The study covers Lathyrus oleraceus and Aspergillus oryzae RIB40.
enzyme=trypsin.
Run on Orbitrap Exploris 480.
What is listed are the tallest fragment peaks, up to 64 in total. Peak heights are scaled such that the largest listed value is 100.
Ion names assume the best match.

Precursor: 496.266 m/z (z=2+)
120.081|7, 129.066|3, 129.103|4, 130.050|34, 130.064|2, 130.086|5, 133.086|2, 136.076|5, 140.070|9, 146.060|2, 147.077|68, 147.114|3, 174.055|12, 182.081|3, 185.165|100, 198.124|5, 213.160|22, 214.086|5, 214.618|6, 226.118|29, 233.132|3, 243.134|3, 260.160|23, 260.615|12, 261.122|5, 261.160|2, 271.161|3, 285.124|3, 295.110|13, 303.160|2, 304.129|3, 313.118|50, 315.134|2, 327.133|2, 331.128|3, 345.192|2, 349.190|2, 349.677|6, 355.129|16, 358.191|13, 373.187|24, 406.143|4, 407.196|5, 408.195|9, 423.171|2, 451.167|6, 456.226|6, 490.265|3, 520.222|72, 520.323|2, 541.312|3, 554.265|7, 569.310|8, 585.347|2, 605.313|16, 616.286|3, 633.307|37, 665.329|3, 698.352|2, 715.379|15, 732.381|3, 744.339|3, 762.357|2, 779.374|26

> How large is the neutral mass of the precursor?
Taking the proton mass 1.00728 off the m/z and then multiplying by 2 gives 990.517 Da.

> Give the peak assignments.
120.081 (imm. F); 129.066 (y1-H2O); 130.050 (y1-NH3); 147.077 (y1); 185.165 (a2); 213.160 (b2); 243.134 (y2-NH3); 260.160 (y2); 373.187 (internal PQF); 407.196 (y3); 408.195 (internal FM[Oxidation]L); 423.171 (internal QFM[Oxidation]); 490.265 (y4-CH4SO); 520.222 (internal PQFM[Oxidation]); 554.265 (y4); 633.307 (internal PQFM[Oxidation]L); 715.379 (y6-CH4SO); 732.381 (b6); 779.374 (y6)

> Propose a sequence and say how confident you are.
VIPQFM[Oxidation]LQ
Confidence in the match: 0.99
Alternative assignments: none found